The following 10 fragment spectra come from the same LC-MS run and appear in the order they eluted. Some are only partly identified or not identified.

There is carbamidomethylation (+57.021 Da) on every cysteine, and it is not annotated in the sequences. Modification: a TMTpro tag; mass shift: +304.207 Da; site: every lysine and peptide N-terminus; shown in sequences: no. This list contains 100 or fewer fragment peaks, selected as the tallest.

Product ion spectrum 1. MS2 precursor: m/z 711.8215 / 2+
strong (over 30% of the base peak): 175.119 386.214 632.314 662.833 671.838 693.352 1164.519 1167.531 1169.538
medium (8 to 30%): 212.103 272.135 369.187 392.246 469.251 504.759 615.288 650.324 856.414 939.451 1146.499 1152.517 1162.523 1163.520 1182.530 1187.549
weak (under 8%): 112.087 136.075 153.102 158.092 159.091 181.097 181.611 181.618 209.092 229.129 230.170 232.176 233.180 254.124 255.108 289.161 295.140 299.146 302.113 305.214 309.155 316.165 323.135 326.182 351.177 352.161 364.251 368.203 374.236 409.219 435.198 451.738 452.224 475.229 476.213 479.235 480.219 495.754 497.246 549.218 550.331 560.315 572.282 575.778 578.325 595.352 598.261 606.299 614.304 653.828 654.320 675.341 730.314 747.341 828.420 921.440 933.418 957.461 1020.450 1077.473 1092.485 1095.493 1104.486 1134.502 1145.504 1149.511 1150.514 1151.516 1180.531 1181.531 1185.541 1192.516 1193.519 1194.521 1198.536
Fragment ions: 112.087 (imm. R-NH3), 136.075 (imm. Y), 158.092 (y1-NH3), 159.091 (imm. W), 175.119 (y1), 212.103 (int(PN)), 272.135 (y2-NH3), 289.161 (y2), 302.113 (int(WD)), 305.214 (cleaved tag), 364.251 (a1), 368.203 (y3-H2O), 369.187 (y3-NH3), 386.214 (y3), 392.246 (b1), 469.251 (y4-H3PO4), 549.218 (y4-H2O), 550.331 (a2), 560.315 (b2-H2O), 578.325 (b2), 632.314 (y5-H3PO4), 662.833 (precursor-H3PO4 2+), 675.341 (b3-H2O), 693.352 (b3), 747.341 (y6-H3PO4), 828.420 (a4), 856.414 (b4), 933.418 (y7-H3PO4), 939.451 (b5-H3PO4)
Assignment: SWDYT[Phospho]PNR (confident, 99%)
Modified residues: phosphorylation on T5 | Mass error: -1.2 ppm | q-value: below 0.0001

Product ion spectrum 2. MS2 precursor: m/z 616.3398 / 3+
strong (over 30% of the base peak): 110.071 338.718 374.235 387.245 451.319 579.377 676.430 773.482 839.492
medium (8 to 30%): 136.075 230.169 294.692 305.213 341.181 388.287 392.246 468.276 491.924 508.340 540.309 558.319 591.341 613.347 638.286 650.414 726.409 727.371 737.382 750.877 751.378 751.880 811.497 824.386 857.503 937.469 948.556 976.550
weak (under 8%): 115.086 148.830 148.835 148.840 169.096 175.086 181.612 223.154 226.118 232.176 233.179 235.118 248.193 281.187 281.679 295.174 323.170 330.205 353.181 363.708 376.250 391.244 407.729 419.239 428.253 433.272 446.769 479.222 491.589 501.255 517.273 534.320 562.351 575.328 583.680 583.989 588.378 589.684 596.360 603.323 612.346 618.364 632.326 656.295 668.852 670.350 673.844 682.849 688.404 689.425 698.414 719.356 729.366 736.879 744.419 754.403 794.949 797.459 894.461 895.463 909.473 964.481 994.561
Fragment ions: 110.071 (imm. H), 169.096 (int(PA)), 226.118 (int(PQ)), 235.118 (int(HP)), 281.679 (y2-NH3 2+), 305.213 (cleaved tag), 323.170 (int(PPQ)), 330.205 (y3-NH3 2+), 338.718 (y3 2+), 353.181 (int(PSPA)), 387.245 (y4 2+), 419.239 (int(PALH)), 451.319 (y1), 558.319 (b3-H3PO4), 562.351 (y2-NH3), 579.377 (y2), 583.680 (precursor-H3PO4 3+), 596.360 (y8 2+), 603.323 (int(PSPALH)), 613.347 (int(PALHPP)), 638.286 (b3-H2O), 656.295 (b3), 676.430 (y3), 688.404 (y10 2+), 726.409 (b5-H3PO4), 773.482 (y4), 824.386 (b5), 839.492 (b6-H3PO4), 909.473 (a6), 937.469 (b6), 976.550 (b7-H3PO4)
Assignment: S[Phospho]PSPALHPPQK (fairly confident, 95%) / SPS[Phospho]PALHPPQK (doubtful, 5%)
Same sequence; the site is what is uncertain.
Modified residues: phosphorylation on S1 | Mass error: -1.3 ppm | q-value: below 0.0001

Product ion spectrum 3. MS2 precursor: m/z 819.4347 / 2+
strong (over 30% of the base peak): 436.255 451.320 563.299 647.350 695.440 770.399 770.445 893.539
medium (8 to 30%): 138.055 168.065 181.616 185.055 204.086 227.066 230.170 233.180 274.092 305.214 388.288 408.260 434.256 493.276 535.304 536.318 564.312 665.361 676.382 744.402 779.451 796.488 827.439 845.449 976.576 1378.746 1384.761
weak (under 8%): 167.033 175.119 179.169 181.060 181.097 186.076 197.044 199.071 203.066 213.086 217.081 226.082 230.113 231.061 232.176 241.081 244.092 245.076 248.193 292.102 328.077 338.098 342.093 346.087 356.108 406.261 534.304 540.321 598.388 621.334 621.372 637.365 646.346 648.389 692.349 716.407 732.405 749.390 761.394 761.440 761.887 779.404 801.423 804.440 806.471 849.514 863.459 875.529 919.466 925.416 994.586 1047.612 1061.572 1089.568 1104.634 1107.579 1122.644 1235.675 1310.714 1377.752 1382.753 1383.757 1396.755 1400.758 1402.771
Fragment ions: 305.214 (cleaved tag), 408.260 (a1), 436.255 (b1), 451.320 (y1), 493.276 (b2), 536.318 (a3), 564.312 (b3), 598.388 (y2), 647.350 (b4-H3PO4), 695.440 (y3), 744.402 (b5-H3PO4), 770.445 (precursor-H3PO4 2+), 796.488 (y4), 845.449 (b6-H3PO4), 875.529 (y5-H2O), 893.539 (y5), 925.416 (b6-H2O), 976.576 (y6-H3PO4), 1047.612 (y7-H3PO4), 1089.568 (b8-H3PO4), 1104.634 (y8-H3PO4)
Assignment: MGAT[Phospho]PTPFK (confident, 99%)
Modified residues: phosphorylation on T4 | Mass error: +0.2 ppm | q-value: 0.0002

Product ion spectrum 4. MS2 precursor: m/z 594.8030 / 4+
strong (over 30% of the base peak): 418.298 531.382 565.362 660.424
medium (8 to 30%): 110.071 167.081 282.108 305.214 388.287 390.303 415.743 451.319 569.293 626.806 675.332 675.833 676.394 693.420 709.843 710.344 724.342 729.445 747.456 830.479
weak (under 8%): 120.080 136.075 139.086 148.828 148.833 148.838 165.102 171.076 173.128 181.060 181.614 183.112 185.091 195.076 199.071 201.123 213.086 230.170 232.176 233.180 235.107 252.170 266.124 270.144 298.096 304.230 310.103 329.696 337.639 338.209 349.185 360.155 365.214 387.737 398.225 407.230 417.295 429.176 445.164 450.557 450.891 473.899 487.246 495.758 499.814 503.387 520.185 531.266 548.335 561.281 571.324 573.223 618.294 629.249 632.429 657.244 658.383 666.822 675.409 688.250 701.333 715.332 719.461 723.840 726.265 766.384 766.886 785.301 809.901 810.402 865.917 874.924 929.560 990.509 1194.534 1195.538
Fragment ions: 110.071 (imm. H), 120.080 (imm. F), 173.128 (int(SL-CO)), 183.112 (int(SL-H2O)), 185.091 (int(PD-CO)), 201.123 (int(SL)), 213.086 (int(PD)), 266.124 (int(HQ)), 298.096 (int(CH)), 305.214 (cleaved tag), 360.155 (int(PDF)), 390.303 (a1), 407.230 (y4-NH3 2+), 415.743 (y4 2+), 418.298 (b1), 445.164 (int(FCH)), 450.557 (y8 3+), 451.319 (y1), 487.246 (y5-NH3 2+), 495.758 (y5 2+), 503.387 (a2), 520.185 (int(PDFC)), 531.382 (b2), 548.335 (y2-NH3), 565.362 (y2), 569.293 (y6 2+), 573.223 (int(FCHQ)), 618.294 (y7-NH3 2+), 626.806 (y7 2+), 632.429 (a3), 657.244 (int(PDFCH)), 660.424 (b3), 666.822 (y8-NH3 2+), 675.332 (y8 2+), 675.409 (y3-H2O), 675.833 (y8 2+ iso1), 676.394 (y3-NH3), 693.420 (y3), 709.843 (y9-H3PO4 2+), 710.344 (y9-H3PO4 2+ iso1), 719.461 (a4), 729.445 (b4-H2O), 747.456 (b4), 766.384 (y10-H3PO4 2+), 766.886 (y10-H3PO4 2+ iso1), 785.301 (int(PDFCHQ)), 809.901 (y11-H3PO4 2+), 810.402 (y11-H3PO4 2+ iso1), 830.479 (y4), 929.560 (b6-H3PO4), 990.509 (y5)
Assignment: LIESLS[Phospho]PDFCHQNK (confident, 99%)
Modified residues: phosphorylation on S6 | Mass error: -0.5 ppm | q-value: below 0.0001

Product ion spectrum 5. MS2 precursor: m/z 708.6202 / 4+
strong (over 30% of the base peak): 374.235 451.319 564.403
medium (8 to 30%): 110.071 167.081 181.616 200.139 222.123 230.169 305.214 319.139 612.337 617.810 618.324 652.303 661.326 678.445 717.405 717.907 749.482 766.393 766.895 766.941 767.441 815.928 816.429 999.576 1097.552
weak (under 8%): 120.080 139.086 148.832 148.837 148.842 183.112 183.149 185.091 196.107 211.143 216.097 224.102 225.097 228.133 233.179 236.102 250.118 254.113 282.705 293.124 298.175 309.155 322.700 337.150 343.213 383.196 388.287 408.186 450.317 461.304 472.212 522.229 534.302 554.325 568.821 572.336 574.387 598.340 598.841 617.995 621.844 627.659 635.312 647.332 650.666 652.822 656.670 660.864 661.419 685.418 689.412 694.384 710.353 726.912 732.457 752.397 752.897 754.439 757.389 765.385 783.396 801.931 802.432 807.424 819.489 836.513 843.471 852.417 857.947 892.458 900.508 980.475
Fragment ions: 110.071 (imm. H), 167.081 (int(SP-H2O)), 183.149 (int(PL-CO)), 185.091 (int(SP)), 200.139 (int(QV-CO)), 211.143 (int(PL)), 216.097 (int(SQ)), 225.097 (int(HS)), 228.133 (int(QV)), 282.705 (y2 2+), 298.175 (int(SPL)), 305.214 (cleaved tag), 451.319 (y1), 472.212 (b1), 564.403 (y2), 568.821 (b8-H3PO4 2+), 572.336 (b3-H3PO4), 612.337 (b9-H3PO4 2+), 617.810 (b8 2+), 652.303 (b3-H2O), 660.864 (b10-H3PO4 2+), 661.326 (b9 2+), 661.419 (y3-NH3), 678.445 (y3), 685.418 (b4-H3PO4), 717.405 (b11-H3PO4 2+), 717.907 (b11-H3PO4 2+ iso1), 732.457 (y4-NH3), 749.482 (y4), 757.389 (b11-H2O 2+), 765.385 (b4-H2O), 766.393 (b11 2+), 766.895 (b11 2+ iso1), 766.941 (b12-H3PO4 2+), 767.441 (b12-H3PO4 2+ iso1), 783.396 (b4), 815.928 (b12 2+), 816.429 (b12 2+ iso1), 819.489 (y5-NH3), 836.513 (y5), 852.417 (b5-H2O), 857.947 (b13-NH3 2+), 900.508 (b6-H3PO4), 980.475 (b6-H2O), 999.576 (b7-H3PO4), 1097.552 (b7)
Assignment: S[Phospho]PTLSQVHSPLVTS[Phospho]PSANLK (fairly confident, 90%) / S[Phospho]PTLSQVHSPLVT[Phospho]SPSANLK (doubtful, 10%)
Same sequence; the site is what is uncertain.
Modified residues: phosphorylation on S1 and phosphorylation on S14 | Mass error: -0.4 ppm

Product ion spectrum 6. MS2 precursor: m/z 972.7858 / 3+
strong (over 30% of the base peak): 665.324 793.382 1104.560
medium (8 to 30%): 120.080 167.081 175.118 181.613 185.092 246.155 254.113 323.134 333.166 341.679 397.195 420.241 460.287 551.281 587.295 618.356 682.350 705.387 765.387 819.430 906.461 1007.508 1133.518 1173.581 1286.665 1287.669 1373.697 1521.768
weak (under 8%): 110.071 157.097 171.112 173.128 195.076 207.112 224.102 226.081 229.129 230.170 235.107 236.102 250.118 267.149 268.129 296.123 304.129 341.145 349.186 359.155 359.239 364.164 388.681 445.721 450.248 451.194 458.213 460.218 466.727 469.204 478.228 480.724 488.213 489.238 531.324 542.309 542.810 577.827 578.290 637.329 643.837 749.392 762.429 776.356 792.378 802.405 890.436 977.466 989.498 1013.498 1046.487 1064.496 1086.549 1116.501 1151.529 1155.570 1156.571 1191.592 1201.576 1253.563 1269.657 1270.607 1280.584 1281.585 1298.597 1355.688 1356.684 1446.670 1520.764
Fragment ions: 120.080 (imm. F), 157.097 (int(PS-CO)), 167.081 (int(PS-H2O)), 175.118 (y1), 185.092 (int(PS)), 207.112 (int(SF-CO)), 229.129 (y2-NH3), 235.107 (int(SF)), 246.155 (y2), 359.155 (int(PSSS)), 359.239 (y3), 420.241 (b1), 460.287 (y4), 469.204 (int(SSFF)), 531.324 (y5), 551.281 (b2), 587.295 (y12-H3PO4 2+), 618.356 (y6), 637.329 (a3), 643.837 (y13-H3PO4 2+), 665.324 (b3), 705.387 (y7), 765.387 (a4), 776.356 (b4-NH3), 793.382 (b4), 802.405 (y8-NH3), 819.430 (y8), 890.436 (b5), 906.461 (y9), 977.466 (b6), 989.498 (y10-H2O), 1007.508 (y10), 1013.498 (y20-H3PO4 2+), 1046.487 (b7-H2O), 1064.496 (b7), 1086.549 (y11-H2O), 1104.560 (y11), 1133.518 (b8-H2O), 1151.529 (b8), 1173.581 (y12-H3PO4), 1270.607 (a9), 1280.584 (b9-H2O), 1281.585 (b9-H2O iso1), 1286.665 (y13-H3PO4), 1287.669 (y13-H3PO4 iso1), 1298.597 (b9), 1373.697 (y14-H3PO4), 1520.764 (y15-H3PO4), 1521.768 (y15-H3PO4 iso1)
Assignment: DMNQPSSSFFSIS[Phospho]PTSNSSATIAR (confident, 98%)
Modified residues: phosphorylation on S13 | Mass error: +0.8 ppm

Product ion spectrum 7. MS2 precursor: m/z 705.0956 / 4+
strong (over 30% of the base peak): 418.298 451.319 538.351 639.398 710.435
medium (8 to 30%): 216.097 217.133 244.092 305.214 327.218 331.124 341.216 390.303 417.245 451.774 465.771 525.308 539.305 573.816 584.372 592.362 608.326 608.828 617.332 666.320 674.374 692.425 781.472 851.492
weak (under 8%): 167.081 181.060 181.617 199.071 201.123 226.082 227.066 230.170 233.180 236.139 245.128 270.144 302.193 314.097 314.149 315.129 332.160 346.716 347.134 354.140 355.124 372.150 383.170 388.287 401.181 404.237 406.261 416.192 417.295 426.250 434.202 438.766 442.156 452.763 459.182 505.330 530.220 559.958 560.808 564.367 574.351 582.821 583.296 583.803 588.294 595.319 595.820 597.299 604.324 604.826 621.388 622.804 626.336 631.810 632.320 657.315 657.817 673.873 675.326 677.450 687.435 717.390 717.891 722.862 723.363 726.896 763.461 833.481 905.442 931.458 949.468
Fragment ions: 305.214 (cleaved tag), 314.149 (int(PFS-H2O)), 315.129 (int(DQA)), 331.124 (int(SQD)), 332.160 (int(PFS)), 346.716 (y4-H2O 2+), 372.150 (int(QDQ)), 390.303 (a1), 418.298 (b1), 451.319 (y1), 459.182 (int(SQDQ)), 538.351 (y2), 584.372 (b3-H3PO4), 621.388 (y3-H2O), 639.398 (y3), 692.425 (y4-H2O), 710.435 (y4), 763.461 (y5-H2O), 781.472 (y5), 949.468 (b6-H3PO4)
Assignment: LPS[Phospho]PTS[Phospho]PFSSLSQDQAATSK (leaning, 75%) / LPS[Phospho]PT[Phospho]SPFSSLSQDQAATSK (doubtful, 15%)
Same sequence; the site is what is uncertain.

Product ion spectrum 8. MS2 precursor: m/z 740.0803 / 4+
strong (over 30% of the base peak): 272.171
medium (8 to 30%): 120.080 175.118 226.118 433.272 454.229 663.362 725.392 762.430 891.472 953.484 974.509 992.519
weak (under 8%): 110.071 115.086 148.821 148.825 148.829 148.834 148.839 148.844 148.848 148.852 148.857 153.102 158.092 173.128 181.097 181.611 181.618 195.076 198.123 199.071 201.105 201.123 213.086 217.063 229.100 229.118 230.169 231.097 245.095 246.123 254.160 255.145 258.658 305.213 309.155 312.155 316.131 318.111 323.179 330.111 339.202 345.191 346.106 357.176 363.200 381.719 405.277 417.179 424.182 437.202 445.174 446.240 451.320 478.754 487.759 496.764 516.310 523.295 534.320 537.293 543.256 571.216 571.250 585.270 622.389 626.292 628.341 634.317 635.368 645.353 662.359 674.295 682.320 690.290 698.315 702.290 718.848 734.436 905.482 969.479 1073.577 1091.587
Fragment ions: 120.080 (imm. F), 158.092 (y1-NH3), 173.128 (int(TV-CO)), 175.118 (y1), 198.123 (int(PQ-CO)), 201.105 (int(PM-CO)), 201.123 (int(TV)), 213.086 (int(DP)), 226.118 (int(PQ)), 229.100 (int(PM)), 229.118 (int(EV)), 231.097 (int(TE)), 254.160 (y2-H2O), 255.145 (y2-NH3), 272.171 (y2), 305.213 (cleaved tag), 339.202 (int(PQL)), 357.176 (int(QLD)), 363.200 (y6 2+), 405.277 (a1), 433.272 (b1), 454.229 (int(PQLD)), 516.310 (b2-H2O), 534.320 (b2), 628.341 (y5), 635.368 (a3), 645.353 (b3-H2O), 663.362 (b3), 682.320 (int(PMPQLD)), 725.392 (y6), 734.436 (a4), 762.430 (b4), 891.472 (b5), 953.484 (y8), 974.509 (b6-H2O), 992.519 (b6), 1073.577 (b7-H2O), 1091.587 (b7)
Assignment: QTEVETVM[Oxidation]S[Phospho]EVS[Phospho]GFPMPQLDPR (leaning, 75%) / QTEVETVMS[Phospho]EVS[Phospho]GFPM[Oxidation]PQLDPR (doubtful, 20%)
Same sequence; the site is what is uncertain.

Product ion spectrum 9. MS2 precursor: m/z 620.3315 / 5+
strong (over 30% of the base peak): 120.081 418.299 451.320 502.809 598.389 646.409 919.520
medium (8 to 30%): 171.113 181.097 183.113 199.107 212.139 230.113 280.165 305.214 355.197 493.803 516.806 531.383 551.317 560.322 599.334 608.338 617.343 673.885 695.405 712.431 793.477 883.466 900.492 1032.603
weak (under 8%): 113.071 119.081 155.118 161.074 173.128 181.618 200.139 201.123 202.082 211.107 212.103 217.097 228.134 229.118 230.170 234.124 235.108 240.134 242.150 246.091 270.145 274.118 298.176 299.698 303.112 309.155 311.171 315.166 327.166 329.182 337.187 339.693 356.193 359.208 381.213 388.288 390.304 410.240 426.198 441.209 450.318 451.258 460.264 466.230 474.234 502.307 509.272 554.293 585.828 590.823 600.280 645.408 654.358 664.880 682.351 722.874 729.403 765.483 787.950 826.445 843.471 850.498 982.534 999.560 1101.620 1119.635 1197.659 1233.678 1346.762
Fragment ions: 120.081 (imm. F), 171.113 (int(PT-CO)), 173.128 (int(LS-CO)), 181.097 (int(PT-H2O)), 183.113 (int(LS-H2O)), 199.107 (int(PT)), 200.139 (int(NL-CO)), 201.123 (int(LS)), 202.082 (int(SN)), 212.103 (int(TQ-H2O)), 228.134 (int(NL)), 229.118 (int(LD)), 230.113 (int(TQ)), 242.150 (int(LQ)), 246.091 (int(MN)), 280.165 (int(PTV-H2O)), 298.176 (int(PTV)), 299.698 (y2 2+), 303.112 (int(GMN)), 305.214 (cleaved tag), 309.155 (int(TQP-H2O)), 311.171 (int(QVT-H2O)), 315.166 (int(LSN)), 327.166 (int(TQP)), 329.182 (int(QVT)), 355.197 (int(PTVG)), 356.193 (int(NLQ)), 390.304 (a1), 418.299 (b1), 451.320 (y1), 531.383 (b2), 590.823 (y8-NH3 2+), 598.389 (y2), 599.334 (y8 2+), 600.280 (int(PTVGMN)), 646.409 (b3), 654.358 (y9-H2O 2+), 695.405 (y3-NH3), 712.431 (y3), 765.483 (a4), 793.477 (b4), 826.445 (y4-NH3), 843.471 (y4), 850.498 (b5), 883.466 (y5-NH3), 900.492 (y5), 919.520 (b6-H3PO4), 982.534 (y6-NH3), 999.560 (y6), 1032.603 (b7-H3PO4), 1119.635 (b8-H3PO4), 1197.659 (y8), 1233.678 (b9-H3PO4), 1346.762 (b10-H3PO4)
Assignment: LLDFGS[Phospho]LSNLQVTQPTVGMNFK (confident, 99%)
Modified residues: phosphorylation on S6 | Mass error: -0.2 ppm | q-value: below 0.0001

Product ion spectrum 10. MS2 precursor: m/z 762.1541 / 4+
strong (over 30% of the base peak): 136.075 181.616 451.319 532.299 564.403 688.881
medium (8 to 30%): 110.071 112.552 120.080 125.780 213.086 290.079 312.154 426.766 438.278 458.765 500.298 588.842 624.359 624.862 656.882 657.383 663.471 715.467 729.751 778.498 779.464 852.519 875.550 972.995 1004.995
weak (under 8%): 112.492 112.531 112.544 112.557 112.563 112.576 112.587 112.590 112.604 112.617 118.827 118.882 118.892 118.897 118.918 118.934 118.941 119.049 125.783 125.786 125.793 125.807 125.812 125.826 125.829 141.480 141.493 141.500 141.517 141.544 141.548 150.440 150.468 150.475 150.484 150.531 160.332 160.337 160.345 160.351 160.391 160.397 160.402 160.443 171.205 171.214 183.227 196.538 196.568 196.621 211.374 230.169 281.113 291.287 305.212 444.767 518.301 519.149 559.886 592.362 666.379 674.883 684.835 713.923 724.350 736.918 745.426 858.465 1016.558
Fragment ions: 110.071 (imm. H), 120.080 (imm. F), 136.075 (imm. Y), 305.212 (cleaved tag), 312.154 (int(PDV)), 438.278 (y5 2+), 451.319 (y1), 458.765 (b5 2+), 519.149 (int(CEND)), 532.299 (b6 2+), 564.403 (y2), 588.842 (b7 2+), 624.359 (b8 2+), 624.862 (b8 2+ iso1), 663.471 (y3), 666.379 (b3), 688.881 (b9 2+), 715.467 (b4-CH4SO), 745.426 (b10 2+), 778.498 (y4), 779.464 (b4), 852.519 (b5-CH4SO), 875.550 (y5)
Assignment: M[Oxidation]TLLHFLAELCENDYPDVLK (confident, 99%)
Modified residues: oxidation on M1 | Mass error: +0.8 ppm | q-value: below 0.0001

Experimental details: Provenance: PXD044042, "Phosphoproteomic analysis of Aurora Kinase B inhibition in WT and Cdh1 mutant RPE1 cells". Organism(s): Homo sapiens. Protease used: trypsin. The spectra come from Orbitrap Eclipse, and fragmentation was by HCD.